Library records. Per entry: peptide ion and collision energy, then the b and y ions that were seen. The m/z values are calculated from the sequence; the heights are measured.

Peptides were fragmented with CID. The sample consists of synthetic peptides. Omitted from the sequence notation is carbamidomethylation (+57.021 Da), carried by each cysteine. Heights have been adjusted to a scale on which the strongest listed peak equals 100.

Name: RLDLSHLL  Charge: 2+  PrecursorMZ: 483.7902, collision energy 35
245.186 <8%> y2
361.701 <100%> b6++
382.245 <3%> y3
385.219 <9%> b3
418.243 <82%> b7++
469.277 <2%> y4
498.303 <3%> b4
582.361 <4%> y5
585.336 <14%> b5
722.394 <40%> b6
835.478 <1%> b7

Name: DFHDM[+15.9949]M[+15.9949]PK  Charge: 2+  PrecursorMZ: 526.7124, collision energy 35
244.166 <5%> y2
331.616 <2%> b5++
391.201 <2%> y3
395.665 <100%> y6++
400.162 <17%> b3
469.199 <59%> y7++
515.188 <26%> b4
538.236 <21%> y4
653.263 <29%> y5
662.224 <2%> b5
790.322 <10%> y6
809.259 <7%> b6

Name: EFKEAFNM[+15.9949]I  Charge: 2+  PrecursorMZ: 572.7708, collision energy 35
277.118 <4%> b2
279.137 <26%> y2
393.180 <98%> y3
405.213 <9%> b3
434.715 <15%> y7++
507.223 <54%> b8++
508.250 <17%> y8++
534.256 <9%> b4
540.249 <100%> y4
605.293 <17%> b5
611.286 <15%> y5
740.328 <37%> y6
752.361 <17%> b6
866.404 <9%> b7
868.423 <28%> y7
1013.440 <7%> b8